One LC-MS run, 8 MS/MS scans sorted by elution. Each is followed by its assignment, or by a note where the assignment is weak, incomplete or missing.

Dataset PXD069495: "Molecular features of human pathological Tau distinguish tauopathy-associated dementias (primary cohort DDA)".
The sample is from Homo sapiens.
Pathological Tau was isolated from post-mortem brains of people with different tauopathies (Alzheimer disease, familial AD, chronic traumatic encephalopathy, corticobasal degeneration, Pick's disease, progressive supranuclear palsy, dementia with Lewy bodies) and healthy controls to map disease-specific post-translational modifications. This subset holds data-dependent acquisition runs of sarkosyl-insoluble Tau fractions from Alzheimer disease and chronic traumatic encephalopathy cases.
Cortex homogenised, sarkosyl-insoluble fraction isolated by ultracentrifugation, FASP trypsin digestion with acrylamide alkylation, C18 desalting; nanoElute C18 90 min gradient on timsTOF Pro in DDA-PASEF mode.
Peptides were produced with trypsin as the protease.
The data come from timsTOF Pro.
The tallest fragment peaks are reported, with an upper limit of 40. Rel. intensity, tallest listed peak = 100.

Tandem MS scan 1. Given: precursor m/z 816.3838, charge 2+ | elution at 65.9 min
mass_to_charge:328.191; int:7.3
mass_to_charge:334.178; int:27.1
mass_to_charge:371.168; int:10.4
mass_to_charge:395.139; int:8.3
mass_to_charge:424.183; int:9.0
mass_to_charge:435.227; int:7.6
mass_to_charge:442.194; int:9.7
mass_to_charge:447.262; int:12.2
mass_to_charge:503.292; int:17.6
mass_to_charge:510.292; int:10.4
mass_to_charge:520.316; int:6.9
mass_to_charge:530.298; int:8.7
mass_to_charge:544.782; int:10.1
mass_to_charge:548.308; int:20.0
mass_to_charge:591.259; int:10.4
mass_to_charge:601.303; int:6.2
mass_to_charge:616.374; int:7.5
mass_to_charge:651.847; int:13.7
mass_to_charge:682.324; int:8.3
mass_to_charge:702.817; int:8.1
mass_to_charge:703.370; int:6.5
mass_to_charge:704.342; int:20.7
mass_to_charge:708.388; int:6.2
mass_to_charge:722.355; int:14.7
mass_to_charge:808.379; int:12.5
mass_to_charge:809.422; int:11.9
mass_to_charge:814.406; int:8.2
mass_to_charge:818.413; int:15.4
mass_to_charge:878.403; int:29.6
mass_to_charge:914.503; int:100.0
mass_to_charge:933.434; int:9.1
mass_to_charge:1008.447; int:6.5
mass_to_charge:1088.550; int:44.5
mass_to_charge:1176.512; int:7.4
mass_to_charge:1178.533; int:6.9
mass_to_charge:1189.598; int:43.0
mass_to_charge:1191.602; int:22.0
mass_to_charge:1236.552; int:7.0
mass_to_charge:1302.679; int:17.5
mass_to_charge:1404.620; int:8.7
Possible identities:
  VQVENENHC[Propionamide]DFVK - 70%
Ions assigned: 682.32: y5, 933.43: y7, 1176.51: y9, 1404.62: y11, 702.82: y11^2

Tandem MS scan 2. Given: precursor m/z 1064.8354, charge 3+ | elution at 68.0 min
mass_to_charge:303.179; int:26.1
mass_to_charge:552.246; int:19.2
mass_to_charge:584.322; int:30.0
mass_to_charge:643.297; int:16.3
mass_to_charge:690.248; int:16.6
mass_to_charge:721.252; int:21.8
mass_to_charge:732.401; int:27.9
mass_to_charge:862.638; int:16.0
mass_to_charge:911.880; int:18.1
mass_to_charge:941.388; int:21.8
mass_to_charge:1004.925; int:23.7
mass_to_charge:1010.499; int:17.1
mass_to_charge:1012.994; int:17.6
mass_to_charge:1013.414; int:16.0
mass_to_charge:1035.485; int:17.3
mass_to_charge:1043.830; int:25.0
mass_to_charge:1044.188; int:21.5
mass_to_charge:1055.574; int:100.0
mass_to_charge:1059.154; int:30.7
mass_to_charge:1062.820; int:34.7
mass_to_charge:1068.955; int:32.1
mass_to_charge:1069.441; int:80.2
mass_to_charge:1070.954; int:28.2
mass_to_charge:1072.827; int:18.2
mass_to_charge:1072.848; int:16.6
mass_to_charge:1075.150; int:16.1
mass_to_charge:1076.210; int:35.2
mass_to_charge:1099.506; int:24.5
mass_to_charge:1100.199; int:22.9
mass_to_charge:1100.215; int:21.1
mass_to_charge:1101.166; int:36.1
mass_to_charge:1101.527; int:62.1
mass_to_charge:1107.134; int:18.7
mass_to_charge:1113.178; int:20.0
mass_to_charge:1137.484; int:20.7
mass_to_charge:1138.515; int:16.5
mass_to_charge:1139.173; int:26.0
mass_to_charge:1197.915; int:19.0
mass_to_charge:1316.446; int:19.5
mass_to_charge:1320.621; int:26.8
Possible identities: unidentified

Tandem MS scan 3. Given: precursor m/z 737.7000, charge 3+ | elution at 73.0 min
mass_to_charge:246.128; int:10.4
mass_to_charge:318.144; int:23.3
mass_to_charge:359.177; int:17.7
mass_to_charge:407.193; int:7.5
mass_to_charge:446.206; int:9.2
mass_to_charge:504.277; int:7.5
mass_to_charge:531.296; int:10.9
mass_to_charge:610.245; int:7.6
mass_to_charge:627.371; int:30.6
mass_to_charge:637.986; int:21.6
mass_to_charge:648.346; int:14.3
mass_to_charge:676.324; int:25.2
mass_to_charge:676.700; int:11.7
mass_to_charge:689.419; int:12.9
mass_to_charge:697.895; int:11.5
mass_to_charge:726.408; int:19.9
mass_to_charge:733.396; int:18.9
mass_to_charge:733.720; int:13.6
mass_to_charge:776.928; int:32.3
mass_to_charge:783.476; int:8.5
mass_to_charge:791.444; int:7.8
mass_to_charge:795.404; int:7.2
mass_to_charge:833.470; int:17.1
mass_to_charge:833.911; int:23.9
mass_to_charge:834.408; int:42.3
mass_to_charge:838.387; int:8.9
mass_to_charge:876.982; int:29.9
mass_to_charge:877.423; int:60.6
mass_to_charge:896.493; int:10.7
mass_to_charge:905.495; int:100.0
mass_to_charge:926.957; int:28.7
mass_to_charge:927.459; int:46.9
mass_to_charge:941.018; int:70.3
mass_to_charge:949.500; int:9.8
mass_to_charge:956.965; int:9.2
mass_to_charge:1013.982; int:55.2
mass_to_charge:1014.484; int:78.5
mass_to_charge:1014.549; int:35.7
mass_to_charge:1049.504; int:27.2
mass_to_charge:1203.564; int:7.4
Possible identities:
  IAC[Propionamide]VSPSDRDFMETLNTLK - 90%
Bond coverage: 7 of 18
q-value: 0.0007
Ions assigned: 689.42: y6, 949.50: y8, 833.91: y14^2, 877.42: y15^2, 926.96: y16^2, 1013.98: y17^2, 676.32: y17^3, 1049.50: y18^2, 359.18: b3, 834.41: y14^2 13C, 927.46: y16^2 13C, 1014.48: y17^2 13C

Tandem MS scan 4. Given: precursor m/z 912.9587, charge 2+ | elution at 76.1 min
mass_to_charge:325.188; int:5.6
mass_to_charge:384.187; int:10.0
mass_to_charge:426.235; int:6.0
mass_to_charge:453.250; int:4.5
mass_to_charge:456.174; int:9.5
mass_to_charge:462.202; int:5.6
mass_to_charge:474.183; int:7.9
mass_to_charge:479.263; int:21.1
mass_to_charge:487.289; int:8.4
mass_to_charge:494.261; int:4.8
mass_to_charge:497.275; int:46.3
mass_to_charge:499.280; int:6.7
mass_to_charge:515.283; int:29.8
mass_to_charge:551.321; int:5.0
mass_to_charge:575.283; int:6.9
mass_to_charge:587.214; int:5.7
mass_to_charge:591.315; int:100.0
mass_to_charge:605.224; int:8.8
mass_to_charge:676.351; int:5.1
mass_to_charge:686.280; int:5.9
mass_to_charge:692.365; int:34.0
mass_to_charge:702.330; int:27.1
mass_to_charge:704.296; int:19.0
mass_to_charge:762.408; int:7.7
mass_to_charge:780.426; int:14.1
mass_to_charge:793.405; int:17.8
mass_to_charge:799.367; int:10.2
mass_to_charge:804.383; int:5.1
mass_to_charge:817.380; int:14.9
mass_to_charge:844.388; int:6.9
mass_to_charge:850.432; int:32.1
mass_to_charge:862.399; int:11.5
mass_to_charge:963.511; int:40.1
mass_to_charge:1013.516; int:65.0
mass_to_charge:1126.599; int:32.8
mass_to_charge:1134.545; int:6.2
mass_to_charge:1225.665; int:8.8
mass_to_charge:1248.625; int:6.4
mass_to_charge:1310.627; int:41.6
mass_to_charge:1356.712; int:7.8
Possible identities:
  GATATLPC[Trioxidation]VLGTTPPSYK - 40%
Ions assigned: 494.26: y4, 591.32: y5, 692.37: y6, 793.41: y7, 850.43: y8, 963.51: y9, 1310.63: y12, 515.28: b6, 862.40: b9, 384.19: b5-H2O, 497.28: b6-H2O, 844.39: b9-H2O, 487.29: a6

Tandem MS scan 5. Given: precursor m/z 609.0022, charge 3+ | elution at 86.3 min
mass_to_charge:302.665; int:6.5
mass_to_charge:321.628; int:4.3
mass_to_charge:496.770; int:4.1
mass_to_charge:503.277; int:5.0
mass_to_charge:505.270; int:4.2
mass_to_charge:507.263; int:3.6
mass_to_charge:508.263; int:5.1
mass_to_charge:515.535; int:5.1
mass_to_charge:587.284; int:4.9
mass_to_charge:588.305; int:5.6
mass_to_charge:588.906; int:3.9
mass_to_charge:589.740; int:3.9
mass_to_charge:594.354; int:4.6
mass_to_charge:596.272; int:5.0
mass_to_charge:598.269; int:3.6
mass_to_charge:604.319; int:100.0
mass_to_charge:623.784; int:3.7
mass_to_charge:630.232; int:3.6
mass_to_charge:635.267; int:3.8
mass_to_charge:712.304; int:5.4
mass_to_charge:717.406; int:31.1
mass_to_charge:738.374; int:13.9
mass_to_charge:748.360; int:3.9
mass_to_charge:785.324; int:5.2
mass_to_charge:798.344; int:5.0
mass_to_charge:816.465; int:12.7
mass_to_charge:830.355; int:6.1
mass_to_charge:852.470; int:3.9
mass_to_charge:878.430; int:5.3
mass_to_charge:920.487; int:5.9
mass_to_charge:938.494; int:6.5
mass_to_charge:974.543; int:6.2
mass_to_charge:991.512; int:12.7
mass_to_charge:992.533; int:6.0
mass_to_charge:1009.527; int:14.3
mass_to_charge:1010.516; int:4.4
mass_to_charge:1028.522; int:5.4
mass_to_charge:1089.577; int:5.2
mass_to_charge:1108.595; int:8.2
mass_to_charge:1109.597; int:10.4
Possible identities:
  GDIHTTLLSAVIPNAFR - 90%
Bond coverage: 7 of 16
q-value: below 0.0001
Source protein: Ganglioside-induced differentiation-associated protein 1-like 1 (GDAP1L1, Q96MZ0)
Ions assigned: 507.26: y4, 604.32: y5, 302.67: y5^2, 717.41: y6, 816.47: y7, 974.54: y9, 738.37: b7, 938.49: b9, 1009.53: b10, 505.27: b10^2, 1108.60: b11, 587.28: y5-NH3, 920.49: b9-H2O, 991.51: b10-H2O, 1109.60: b11 13C

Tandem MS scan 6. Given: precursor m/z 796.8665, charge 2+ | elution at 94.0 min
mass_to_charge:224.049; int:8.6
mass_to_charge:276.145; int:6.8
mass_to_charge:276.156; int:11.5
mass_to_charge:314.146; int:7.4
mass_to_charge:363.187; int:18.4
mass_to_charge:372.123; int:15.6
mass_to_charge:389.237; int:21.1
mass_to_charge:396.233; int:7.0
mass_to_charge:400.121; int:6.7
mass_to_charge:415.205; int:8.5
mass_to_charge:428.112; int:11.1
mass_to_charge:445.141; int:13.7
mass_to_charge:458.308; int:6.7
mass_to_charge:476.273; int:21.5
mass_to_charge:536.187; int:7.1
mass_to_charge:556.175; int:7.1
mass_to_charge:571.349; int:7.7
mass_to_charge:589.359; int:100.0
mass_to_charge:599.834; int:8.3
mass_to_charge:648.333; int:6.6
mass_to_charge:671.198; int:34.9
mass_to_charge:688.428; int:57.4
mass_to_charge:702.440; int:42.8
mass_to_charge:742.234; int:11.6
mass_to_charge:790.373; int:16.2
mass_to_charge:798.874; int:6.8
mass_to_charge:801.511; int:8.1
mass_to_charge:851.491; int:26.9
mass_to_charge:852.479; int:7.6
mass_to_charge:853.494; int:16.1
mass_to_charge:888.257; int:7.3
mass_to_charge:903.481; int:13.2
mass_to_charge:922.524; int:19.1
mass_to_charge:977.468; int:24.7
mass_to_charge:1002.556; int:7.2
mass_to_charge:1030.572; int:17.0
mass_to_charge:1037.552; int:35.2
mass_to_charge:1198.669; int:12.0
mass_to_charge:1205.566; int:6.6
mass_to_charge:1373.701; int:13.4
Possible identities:
  C[Trioxidation]EFQDAYVLLSEK - 85%
Bond coverage: 9 of 12
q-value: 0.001
Source protein: 60 kDa heat shock protein, mitochondrial (HSPD1, P10809)
Ions assigned: 276.16: y2, 363.19: y3, 476.27: y4, 589.36: y5, 688.43: y6, 851.49: y7, 922.52: y8, 1037.55: y9, 428.11: b3, 556.18: b4, 671.20: b5, 742.23: b6, 571.35: y5-H2O, 648.33: y11-NH3^2, 400.12: a3

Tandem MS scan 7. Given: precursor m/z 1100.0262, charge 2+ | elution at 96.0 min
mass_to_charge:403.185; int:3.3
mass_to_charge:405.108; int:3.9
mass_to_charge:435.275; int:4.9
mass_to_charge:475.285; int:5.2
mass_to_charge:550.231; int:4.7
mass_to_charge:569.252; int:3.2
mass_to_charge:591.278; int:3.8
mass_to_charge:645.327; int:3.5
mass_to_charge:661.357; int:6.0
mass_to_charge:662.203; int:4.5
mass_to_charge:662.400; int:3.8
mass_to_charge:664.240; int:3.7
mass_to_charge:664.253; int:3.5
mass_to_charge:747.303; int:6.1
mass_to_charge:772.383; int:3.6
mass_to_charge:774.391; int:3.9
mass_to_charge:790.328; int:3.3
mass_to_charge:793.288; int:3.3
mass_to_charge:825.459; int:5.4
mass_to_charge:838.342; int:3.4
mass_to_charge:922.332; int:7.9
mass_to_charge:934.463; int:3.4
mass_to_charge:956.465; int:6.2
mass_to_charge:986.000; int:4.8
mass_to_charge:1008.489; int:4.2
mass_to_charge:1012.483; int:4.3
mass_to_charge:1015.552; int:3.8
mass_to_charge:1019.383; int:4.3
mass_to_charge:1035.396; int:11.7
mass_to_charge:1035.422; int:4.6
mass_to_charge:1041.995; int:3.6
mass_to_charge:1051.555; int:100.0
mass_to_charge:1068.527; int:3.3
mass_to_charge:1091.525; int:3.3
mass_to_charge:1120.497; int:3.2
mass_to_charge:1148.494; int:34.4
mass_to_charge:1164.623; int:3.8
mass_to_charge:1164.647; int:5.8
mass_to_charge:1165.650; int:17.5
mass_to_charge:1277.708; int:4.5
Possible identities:
  IM[Oxidation]DNC[Propionamide]EELIPEYLNFIR - 99%
Bond coverage: 8 of 16
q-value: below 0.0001
Ions assigned: 435.28: y3, 662.40: y5, 825.46: y6, 1051.56: y8, 1164.65: y9, 1277.71: y10, 664.24: b5, 793.29: b6, 922.33: b7, 1035.42: b8, 1148.49: b9, 1120.50: a9, 1091.53: parent-NH3^2

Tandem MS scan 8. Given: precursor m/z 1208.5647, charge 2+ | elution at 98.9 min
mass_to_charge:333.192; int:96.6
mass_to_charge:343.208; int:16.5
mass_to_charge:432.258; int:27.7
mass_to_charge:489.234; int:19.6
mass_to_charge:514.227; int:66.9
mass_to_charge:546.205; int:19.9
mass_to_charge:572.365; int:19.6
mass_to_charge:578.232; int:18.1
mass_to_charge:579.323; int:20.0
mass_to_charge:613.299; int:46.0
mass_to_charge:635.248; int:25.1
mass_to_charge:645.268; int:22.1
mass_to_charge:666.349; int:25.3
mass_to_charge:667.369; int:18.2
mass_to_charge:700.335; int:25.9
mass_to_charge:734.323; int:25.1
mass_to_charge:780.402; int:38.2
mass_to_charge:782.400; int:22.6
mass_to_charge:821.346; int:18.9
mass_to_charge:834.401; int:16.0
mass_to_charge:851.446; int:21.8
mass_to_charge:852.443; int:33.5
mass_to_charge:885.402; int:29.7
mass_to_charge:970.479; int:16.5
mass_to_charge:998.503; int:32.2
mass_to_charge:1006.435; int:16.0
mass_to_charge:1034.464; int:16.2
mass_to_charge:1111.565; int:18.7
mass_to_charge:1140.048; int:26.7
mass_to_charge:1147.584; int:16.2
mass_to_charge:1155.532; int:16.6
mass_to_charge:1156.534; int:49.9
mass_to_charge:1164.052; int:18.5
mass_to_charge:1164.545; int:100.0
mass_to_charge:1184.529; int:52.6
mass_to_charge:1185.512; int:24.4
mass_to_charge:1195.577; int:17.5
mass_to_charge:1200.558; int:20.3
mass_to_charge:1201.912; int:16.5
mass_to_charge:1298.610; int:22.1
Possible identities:
  [Formyl]-LC[Propionamide]DFGVSGQLIDSMANSFVGTR - 90%
Bond coverage: 12 of 21
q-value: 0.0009
Ions assigned: 333.19: y3, 432.26: y4, 579.32: y5, 666.35: y6, 780.40: y7, 851.45: y8, 1184.53: y11, 578.23: b4, 635.25: b5, 734.32: b6, 821.35: b7, 1006.44: b9, 834.40: y8-NH3